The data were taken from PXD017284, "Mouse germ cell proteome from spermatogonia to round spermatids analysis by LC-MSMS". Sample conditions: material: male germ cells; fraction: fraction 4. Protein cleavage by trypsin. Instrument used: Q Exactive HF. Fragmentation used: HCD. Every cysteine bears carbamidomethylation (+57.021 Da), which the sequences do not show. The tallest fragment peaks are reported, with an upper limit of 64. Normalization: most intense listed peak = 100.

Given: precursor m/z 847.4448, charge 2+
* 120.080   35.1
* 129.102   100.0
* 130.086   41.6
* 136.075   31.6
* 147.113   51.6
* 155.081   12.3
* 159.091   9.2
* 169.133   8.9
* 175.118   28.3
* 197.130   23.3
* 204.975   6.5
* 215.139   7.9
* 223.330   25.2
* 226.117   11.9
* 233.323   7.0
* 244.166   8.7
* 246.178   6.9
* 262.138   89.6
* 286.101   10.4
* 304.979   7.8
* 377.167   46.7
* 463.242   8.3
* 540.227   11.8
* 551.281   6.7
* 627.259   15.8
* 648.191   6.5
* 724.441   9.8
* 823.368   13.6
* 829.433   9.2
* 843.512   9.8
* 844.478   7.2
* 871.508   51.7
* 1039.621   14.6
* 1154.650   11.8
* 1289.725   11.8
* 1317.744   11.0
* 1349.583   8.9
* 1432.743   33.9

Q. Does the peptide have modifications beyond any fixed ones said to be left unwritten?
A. Yes. Modification list: deamidation on N12.

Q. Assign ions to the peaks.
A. 129.102 y1-H2O, 262.138 y2, 871.508 b7, 147.113 y1, 377.167 y3, 130.086 y1-NH3, 120.080 immonium F, 1432.743 b12, 136.075 immonium Y, 627.259 y5, 823.368 y7, 540.227 y4, 1289.725 a11, 1154.650 b10, 1317.744 b11, 843.512 a7, 724.441 b6

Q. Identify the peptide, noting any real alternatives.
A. RLNQVIFPVSYN(deam)DK, probability 99%

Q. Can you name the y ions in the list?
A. y1, y2, y3, y4, y5 and y7.

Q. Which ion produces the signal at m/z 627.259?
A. The peak at m/z 627.259 is the ion y5, which here means the last 5 residues (SYNDK), charge 1+.

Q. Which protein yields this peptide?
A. N-alpha-acetyltransferase 50 (Naa50, Q6PGB6), residues 21 to 34.

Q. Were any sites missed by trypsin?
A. The missed-cleavage count is 1, with no cut after R1.